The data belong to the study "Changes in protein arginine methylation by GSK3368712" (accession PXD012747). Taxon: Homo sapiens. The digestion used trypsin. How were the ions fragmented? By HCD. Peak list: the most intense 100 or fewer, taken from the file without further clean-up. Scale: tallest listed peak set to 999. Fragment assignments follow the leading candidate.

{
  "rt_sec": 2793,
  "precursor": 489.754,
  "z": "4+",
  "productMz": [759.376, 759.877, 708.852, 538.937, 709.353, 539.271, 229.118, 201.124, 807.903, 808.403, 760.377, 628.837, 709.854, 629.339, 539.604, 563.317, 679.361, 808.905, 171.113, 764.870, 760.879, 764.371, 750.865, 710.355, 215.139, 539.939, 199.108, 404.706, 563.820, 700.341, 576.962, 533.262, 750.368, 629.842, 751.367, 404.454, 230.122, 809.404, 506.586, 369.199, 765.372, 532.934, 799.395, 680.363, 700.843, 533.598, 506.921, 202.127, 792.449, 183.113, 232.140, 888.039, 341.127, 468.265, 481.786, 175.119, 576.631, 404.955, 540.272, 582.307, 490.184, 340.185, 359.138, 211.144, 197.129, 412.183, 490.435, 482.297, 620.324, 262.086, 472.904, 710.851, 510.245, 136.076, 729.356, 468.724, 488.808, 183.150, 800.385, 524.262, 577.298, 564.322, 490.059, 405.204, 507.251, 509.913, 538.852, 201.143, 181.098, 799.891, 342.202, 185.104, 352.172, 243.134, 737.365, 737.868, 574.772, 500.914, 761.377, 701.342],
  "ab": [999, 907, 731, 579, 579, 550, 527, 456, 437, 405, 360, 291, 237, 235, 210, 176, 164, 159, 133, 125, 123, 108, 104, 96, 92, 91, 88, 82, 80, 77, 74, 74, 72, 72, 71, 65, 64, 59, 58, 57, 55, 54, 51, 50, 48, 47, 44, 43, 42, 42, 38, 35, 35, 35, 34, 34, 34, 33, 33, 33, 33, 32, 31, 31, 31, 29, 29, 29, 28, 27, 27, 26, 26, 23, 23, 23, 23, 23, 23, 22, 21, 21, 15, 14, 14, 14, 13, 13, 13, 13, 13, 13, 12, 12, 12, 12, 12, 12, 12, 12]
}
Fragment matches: [(136.076, "Imm-Y"), (171.113, "int. PT-CO"), (175.119, "y1"), (181.098, "int. PT-H2O"), (183.150, "int. LP-CO"), (185.104, "y3 2+"), (199.108, "int. PT"), (201.124, "a2"), (202.127, "a2 isotope"), (211.144, "int. LP"), (215.139, "int. EL-CO"), (229.118, "b2"), (230.122, "b2 isotope"), (232.140, "y2"), (243.134, "int. EL"), (262.086, "int. TC[Carbamidomethyl]"), (340.185, "y6 2+"), (341.127, "int. PTC[Carbamidomethyl]-H2O"), (342.202, "b3"), (352.172, "y3-NH3"), (359.138, "int. PTC[Carbamidomethyl]"), (369.199, "y3"), (404.454, "y13 4+"), (404.706, "y13 4+ isotope"), (404.955, "y13 4+ 2nd isotope"), (405.204, "y13 4+ 3rd isotope"), (468.265, "y4"), (472.904, "y11 3+"), (481.786, "y8 2+"), (506.586, "y12 3+"), (506.921, "y12 3+ isotope"), (507.251, "y12 3+ 2nd isotope"), (538.937, "y13 3+"), (539.271, "y13 3+ isotope"), (539.604, "y13 3+ 2nd isotope"), (539.939, "y13 3+ 3rd isotope"), (563.317, "y9 2+"), (563.820, "y9 2+ isotope"), (564.322, "y9 2+ 2nd isotope"), (576.631, "y14 3+"), (582.307, "y5"), (620.324, "y10-NH3 2+"), (628.837, "y10 2+"), (629.339, "y10 2+ isotope"), (629.842, "y10 2+ 2nd isotope"), (679.361, "y6"), (680.363, "y6 isotope"), (708.852, "y11 2+"), (709.353, "y11 2+ isotope"), (709.854, "y11 2+ 2nd isotope"), (710.355, "y11 2+ 3rd isotope"), (750.368, "y12-H2O 2+"), (750.865, "y12-NH3 2+"), (751.367, "y12-NH3 2+ isotope"), (759.376, "y12 2+"), (759.877, "y12 2+ isotope"), (760.377, "y12 2+ 2nd isotope"), (760.879, "y12 2+ 3rd isotope"), (792.449, "y7"), (799.395, "y13-NH3 2+"), (799.891, "y13-NH3 2+ isotope"), (807.903, "y13 2+"), (808.403, "y13 2+ isotope"), (808.905, "y13 2+ 2nd isotope"), (809.404, "y13 2+ 3rd isotope")]
Sequences that fit: {"VELPTC[Carbamidomethyl]MYR[Methyl]LPNVHGR": 0.99}
Mods: carbamidomethylation on C6 and methylation on R9; Molecular formula: C85H138N26O23S2; Calculated mass: 1954.9870 Da; Explained intensity: 89%; Cleavages seen: 14 of 15; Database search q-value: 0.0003; Source protein: Aminoacyl tRNA synthase complex-interacting multifunctional protein 2 (AIMP2, Q13155); Location: 18-33; Order not fixed by the main ion series: V1-E2